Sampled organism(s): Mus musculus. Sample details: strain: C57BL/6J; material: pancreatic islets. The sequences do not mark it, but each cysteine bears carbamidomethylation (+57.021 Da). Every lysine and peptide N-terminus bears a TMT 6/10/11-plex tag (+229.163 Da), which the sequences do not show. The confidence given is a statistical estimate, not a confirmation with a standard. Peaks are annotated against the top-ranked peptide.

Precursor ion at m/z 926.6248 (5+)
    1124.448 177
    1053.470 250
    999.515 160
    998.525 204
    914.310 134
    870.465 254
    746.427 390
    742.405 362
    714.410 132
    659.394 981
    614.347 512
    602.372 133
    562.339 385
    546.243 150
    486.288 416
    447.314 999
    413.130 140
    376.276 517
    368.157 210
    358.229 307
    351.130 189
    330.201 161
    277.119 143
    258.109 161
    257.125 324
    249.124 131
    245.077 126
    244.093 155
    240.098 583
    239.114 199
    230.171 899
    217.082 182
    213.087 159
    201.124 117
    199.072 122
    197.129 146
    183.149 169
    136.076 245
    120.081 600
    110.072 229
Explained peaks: none
Peptide: unidentified
Neutral mass: 4628.088 Da